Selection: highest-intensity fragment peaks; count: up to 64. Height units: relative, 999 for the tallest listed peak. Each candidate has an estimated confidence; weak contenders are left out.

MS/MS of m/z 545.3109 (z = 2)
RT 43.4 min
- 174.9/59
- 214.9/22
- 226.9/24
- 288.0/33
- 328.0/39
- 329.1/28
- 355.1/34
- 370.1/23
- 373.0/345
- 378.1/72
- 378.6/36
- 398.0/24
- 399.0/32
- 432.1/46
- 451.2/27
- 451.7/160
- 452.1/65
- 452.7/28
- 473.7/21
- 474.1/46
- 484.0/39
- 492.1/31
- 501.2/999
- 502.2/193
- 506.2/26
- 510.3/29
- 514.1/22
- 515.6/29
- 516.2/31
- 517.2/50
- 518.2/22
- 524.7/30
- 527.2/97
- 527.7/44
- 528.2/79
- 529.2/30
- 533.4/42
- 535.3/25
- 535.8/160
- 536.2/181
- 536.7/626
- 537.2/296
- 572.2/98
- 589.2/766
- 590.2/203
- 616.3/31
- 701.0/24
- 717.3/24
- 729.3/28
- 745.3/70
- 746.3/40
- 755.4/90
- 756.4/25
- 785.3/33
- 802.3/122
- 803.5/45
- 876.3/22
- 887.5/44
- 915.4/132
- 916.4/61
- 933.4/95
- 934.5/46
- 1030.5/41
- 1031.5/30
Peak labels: 288.0 -> y2 +IR | 501.2 -> y5 +GVG | 616.3 -> y6 +D | 729.3 -> y7 +I | 876.3 -> y8 +F | 933.4 -> y9 +G | 474.1 -> b4 | 589.2 -> b5 +D | 745.3 -> b7 +GV | 373.0 -> b7²⁺ | 802.3 -> b8 +G | 915.4 -> b9 +I | 572.2 -> b5-NH3 | 785.3 -> b8-NH3 | 717.3 -> a7 | 536.7 -> p-H2O²⁺ | 537.2 -> p-NH3²⁺ | 502.2 -> y5 13C | 590.2 -> b5 13C | 746.3 -> b7 13C | 803.5 -> b8 13C | 934.5 -> y9 13C
Possible peptides:
#1 RGFIDGVGIR: 0.99
Modified residues: none
Monoisotopic mass: 1088.6091 Da
Explained intensity: 68%
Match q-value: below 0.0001
Observed mass: 1088.607 Da
Stretches of unproven order: G6-V7

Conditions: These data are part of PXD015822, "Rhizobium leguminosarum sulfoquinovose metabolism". Biological source: Rhizobium cf. leguminosarum. The sample: material: whole cell lysate; treatment: sulfoquinovose. The protease here was trypsin. Instrument = LTQ Orbitrap Elite; fragmentation = CID. MS2 resolution: low (0.5 m/z tolerance).